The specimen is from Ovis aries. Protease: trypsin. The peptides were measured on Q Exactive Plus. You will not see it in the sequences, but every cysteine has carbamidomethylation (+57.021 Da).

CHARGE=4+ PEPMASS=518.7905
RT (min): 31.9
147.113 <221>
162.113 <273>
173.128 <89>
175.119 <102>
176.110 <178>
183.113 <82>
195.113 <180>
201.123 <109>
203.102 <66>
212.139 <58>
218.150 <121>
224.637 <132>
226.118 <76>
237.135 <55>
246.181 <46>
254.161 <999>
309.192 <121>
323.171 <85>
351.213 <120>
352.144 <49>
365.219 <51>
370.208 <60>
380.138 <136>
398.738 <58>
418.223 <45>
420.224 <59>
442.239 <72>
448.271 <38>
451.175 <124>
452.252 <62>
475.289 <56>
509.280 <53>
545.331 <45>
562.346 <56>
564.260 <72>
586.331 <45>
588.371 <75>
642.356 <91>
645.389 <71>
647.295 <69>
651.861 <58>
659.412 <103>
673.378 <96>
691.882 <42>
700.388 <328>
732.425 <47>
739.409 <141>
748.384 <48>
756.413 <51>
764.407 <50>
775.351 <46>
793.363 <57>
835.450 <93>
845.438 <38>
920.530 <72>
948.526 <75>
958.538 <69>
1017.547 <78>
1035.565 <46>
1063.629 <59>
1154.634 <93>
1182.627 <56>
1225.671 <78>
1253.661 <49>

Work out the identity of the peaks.
254.161 is b2 | 700.388 is y13++ | 147.113 is y1 | 195.113 is internal PP | 176.110 is b3++ | 224.637 is b4++ | 218.150 is y2 | 351.213 is b3 | 201.123 is y2-NH3 | 673.378 is b6 | 323.171 is internal PPQ | 183.113 is y3++ | 226.118 is internal PQ | 442.239 is internal PSTR | 958.538 is y9 | 452.252 is y4 | 420.224 is internal PPPQ | 651.861 is y12++ | 237.135 is b2-NH3 | 365.219 is y3 | 448.271 is b4

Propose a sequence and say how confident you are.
{"RPPPPQPSTRPPQALSFAK": "99%"}

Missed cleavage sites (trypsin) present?
It has none.

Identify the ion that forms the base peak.
The peak at m/z 254.161 comes from b2, that is, the first 2 residues (RP), charge 1+.